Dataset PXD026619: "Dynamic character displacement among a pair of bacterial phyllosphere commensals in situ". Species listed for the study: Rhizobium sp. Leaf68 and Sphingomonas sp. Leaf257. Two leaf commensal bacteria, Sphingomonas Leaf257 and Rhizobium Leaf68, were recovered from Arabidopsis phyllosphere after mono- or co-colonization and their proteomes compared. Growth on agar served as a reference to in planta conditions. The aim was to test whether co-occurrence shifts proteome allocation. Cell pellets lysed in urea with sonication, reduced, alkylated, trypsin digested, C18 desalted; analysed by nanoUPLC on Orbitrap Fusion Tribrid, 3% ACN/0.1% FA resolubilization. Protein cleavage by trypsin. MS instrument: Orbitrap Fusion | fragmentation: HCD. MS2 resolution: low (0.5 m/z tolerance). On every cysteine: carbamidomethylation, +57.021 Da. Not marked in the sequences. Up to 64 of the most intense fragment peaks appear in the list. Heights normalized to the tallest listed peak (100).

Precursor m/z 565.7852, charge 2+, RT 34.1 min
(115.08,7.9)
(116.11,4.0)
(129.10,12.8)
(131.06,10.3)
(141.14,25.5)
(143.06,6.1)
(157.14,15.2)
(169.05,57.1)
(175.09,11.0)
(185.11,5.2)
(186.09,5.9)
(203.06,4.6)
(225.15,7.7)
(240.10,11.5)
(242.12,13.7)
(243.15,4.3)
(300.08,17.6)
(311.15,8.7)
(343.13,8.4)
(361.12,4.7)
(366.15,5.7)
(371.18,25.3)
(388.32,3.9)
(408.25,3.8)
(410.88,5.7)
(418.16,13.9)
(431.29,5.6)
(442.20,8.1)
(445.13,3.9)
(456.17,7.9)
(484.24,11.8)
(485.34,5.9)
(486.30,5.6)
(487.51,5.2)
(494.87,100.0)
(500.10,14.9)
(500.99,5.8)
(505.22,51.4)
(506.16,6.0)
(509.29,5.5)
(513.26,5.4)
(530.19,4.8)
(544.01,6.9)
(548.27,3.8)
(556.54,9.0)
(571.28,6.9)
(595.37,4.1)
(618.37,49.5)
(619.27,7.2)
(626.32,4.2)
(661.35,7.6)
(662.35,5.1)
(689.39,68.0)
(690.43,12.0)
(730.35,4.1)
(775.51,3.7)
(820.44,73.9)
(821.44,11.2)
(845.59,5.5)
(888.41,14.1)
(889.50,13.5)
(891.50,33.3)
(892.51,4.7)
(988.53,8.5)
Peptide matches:
  AAPAMALSGGER - very high
Molecular formula: C46H79N15O16S | Theoretical neutral mass: 1129.5550 Da | Mass error: +0.8 ppm | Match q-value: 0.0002 | Residues the ladder does not order: G10-E11
Fragment ions:
- 115.08: a2
- 143.06: b2
- 157.14: y1-H2O
- 175.09: y1
- 240.10: b3
- 311.15: b4
- 343.13: y3-H2O
- 361.12: y3
- 410.88: y8^2+
- 418.16: y4
- 442.20: b5
- 494.87: y10^2+
- 505.22: y5
- 506.16: y5 isotope
- 513.26: b6
- 556.54: precursor-H2O^2+
- 618.37: y6
- 619.27: y6 isotope
- 626.32: b7
- 689.39: y7
- 690.43: y7 isotope
- 820.44: y8
- 821.44: y8 isotope
- 891.50: y9
- 892.51: y9 isotope
- 988.53: y10